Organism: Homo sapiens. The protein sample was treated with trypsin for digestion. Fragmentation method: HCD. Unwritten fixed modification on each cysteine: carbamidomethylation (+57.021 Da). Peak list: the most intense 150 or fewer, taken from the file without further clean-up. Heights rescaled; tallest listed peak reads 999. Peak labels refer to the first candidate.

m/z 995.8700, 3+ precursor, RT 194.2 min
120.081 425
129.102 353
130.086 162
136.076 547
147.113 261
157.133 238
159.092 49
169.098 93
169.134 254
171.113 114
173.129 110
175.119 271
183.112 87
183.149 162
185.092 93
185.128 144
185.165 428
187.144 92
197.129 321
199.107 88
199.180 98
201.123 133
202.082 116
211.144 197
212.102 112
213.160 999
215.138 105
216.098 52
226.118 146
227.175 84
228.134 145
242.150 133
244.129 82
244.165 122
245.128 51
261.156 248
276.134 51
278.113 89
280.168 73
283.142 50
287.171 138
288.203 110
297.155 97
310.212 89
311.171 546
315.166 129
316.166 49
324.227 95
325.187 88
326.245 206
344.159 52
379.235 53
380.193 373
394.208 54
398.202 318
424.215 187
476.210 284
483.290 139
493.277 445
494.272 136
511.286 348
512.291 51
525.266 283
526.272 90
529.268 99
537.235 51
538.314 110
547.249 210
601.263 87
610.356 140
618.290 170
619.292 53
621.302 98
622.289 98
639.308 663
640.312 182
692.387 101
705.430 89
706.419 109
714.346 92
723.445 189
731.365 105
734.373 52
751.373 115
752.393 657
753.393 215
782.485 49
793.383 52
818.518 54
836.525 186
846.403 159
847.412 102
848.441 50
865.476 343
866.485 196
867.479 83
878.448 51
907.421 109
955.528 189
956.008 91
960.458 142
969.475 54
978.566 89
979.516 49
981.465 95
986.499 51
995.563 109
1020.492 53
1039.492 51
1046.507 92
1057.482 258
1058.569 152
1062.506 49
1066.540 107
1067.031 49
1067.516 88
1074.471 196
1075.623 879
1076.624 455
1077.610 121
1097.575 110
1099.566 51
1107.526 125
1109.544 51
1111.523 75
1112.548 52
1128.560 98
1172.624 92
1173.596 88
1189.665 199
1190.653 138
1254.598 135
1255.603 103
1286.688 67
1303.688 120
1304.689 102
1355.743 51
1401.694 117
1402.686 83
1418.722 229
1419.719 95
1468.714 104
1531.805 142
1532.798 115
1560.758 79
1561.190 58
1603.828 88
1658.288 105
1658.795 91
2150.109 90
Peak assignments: y1-H2O 129.102, y1-NH3 130.086, imm. Y 136.076, y1 147.113, int AL-CO 157.133, int PV-CO 169.134, int PT-CO 171.113, int SI-CO 173.129, int SI-H2O 183.112, int IP-CO 183.149, int AL 185.128, a2 185.165, int PV 197.129, int PT 199.107, int LI-CO 199.180, int SI 201.123, int NS 202.082, int IP 211.144, int NP 212.102, b2 213.160, int NT 216.098, int LI 227.175, int LN 228.134, y2-NH3 244.129, y2 261.156, int YN 278.113, int NSI-H2O 297.155, int IPV 310.212, int PVN 311.171, int NSI 315.166, int LIP 324.227, int NPL 325.187, b3 326.245, int PVNS 398.202, y3 424.215, int PTYN 476.210, int PVNSI 511.286, int PVNSI M+1 512.291, y4 525.266, y4 M+1 526.272, y9^2 538.314, int PTYNA 547.249, int PTYNAA 618.290, int PTYNAA M+1 619.292, y5-H2O 621.302, y5-NH3 622.289, y5 639.308, y5 M+1 640.312, b7-H2O 705.430, b7-NH3 706.419, b7 723.445, y6-H2O 734.373, y6 752.393, y6 M+1 753.393, b8-H2O 818.518, b8 836.525, y7-NH3 848.441, y7 865.476, y7 M+1 866.485, y8 978.566, y9-NH3 1058.569, y19-NH3^2 1066.540, y9 1075.623, y9 M+1 1076.624, y10-NH3 1172.624, y10 1189.665, y11-NH3 1286.688, y11 1303.688, y11 M+1 1304.689, y12-NH3 1401.694, y12-NH3 M+1 1402.686, y12 1418.722, y12 M+1 1419.719, y13 1531.805, y13 M+1 1532.798
Possible peptides: {"VLIPVNSIPTYNAALDNNPLLLNTYNK as its M+1 isotope": "50%", "VLIPVNSIPTYN(deam)AALDNNPLLLNTYNK": "35%"}
Either deamidation, or the instrument picked a heavier isotope.
From protein: Zinc fingers and homeoboxes protein 1 (ZHX1, Q9UKY1); Residues: 279-305; Measured neutral mass: 2984.588 Da (M+1 peak)